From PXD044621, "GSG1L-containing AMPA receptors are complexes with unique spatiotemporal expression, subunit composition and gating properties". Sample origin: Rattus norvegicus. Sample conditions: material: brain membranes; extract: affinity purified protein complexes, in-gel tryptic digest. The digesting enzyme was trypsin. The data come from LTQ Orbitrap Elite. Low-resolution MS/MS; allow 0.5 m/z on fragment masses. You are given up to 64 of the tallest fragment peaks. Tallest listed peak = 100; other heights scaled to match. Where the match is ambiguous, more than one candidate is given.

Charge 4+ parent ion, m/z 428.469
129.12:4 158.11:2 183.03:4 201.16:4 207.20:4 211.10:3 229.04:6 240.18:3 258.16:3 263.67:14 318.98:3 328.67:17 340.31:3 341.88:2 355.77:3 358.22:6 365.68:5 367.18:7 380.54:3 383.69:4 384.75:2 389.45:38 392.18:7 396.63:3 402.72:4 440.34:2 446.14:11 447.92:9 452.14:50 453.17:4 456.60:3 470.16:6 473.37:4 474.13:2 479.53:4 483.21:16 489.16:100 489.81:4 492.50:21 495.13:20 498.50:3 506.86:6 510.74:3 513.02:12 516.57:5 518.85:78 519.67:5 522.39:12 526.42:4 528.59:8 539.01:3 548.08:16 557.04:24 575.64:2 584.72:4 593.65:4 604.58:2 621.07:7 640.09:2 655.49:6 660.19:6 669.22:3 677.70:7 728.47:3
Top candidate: (fo)-EAELKEAEKELHEK
Estimated confidence: likely, 80%
Measured neutral mass: 1709.847 Da
Fragment matches:
129.12 4 ?
158.11 2 b1
183.03 4 ?
201.16 4 a2
207.20 4 ?
211.10 3 ?
229.04 6 ?
240.18 3 ?
258.16 3 ?
263.67 14 y4++
318.98 3 ?
328.67 17 y8+++ or y5++
340.31 3 ?
341.88 2 ?
355.77 3 ?
358.22 6 b3
365.68 5 ?
367.18 7 ?
380.54 3 ?
383.69 4 ?
384.75 2 ?
389.45 38 ?
392.18 7 ?
396.63 3 ?
402.72 4 ?
440.34 2 ?
446.14 11 y11-H2O+++
447.92 9 y7-H2O++
452.14 50 y11+++
453.17 4 ?
456.60 3 ?
470.16 6 ?
473.37 4 ?
474.13 2 ?
479.53 4 ?
483.21 16 ?
489.16 100 y12-H2O+++
489.81 4 ?
492.50 21 y8++
495.13 20 y12+++
498.50 3 ?
506.86 6 ?
510.74 3 ?
513.02 12 y13-H2O+++ or y13-NH3+++
516.57 5 ?
518.85 78 y13+++
519.67 5 ?
522.39 12 b13+++
526.42 4 y4
528.59 8 ?
539.01 3 ?
548.08 16 y9-H2O++
557.04 24 y9++
575.64 2 ?
584.72 4 ?
593.65 4 ?
604.58 2 ?
621.07 7 ?
640.09 2 ?
655.49 6 y5
660.19 6 ?
669.22 3 ?
677.70 7 ?
728.47 3 b6